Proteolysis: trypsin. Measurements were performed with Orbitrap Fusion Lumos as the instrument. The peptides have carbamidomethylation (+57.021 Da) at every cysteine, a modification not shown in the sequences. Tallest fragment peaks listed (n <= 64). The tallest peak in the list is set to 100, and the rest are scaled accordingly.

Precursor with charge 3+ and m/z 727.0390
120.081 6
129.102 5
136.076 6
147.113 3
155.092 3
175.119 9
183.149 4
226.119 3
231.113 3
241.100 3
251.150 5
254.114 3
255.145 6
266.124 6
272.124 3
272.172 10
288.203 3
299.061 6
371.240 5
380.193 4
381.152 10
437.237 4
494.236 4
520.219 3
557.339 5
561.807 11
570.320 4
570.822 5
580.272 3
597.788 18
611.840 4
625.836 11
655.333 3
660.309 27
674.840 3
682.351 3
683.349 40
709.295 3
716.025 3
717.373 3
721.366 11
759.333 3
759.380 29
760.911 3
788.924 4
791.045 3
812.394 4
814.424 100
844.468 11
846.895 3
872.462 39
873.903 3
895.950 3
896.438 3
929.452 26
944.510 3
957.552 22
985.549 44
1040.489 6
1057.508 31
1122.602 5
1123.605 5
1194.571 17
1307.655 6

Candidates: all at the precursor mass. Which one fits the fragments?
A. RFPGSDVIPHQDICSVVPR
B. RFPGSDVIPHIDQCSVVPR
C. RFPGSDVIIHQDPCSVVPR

C

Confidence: 0.99
Peak assignments: 120.081: F immonium, 175.119: y1, 251.150: internal IH, 255.145: y2-NH3, 266.124: internal HQ, 272.172: y2, 371.240: y3, 380.193: b7++, 381.152: internal HQD, 494.236: internal IHQD, 557.339: y5, 561.807: b10++, 597.788: y10++, 625.836: b11++, 660.309: b6, 674.840: b12-NH3++, 683.349: b12++, 717.373: y6, 721.366: p-NH3+++, 759.380: b7, 814.424: y7, 844.468: a8, 846.895: b15-NH3++, 872.462: b8, 929.452: y8, 957.552: a9, 985.549: b9, 1040.489: y9-NH3, 1057.508: y9, 1122.602: b10, 1123.605: b10 isotope, 1194.571: y10, 1307.655: y11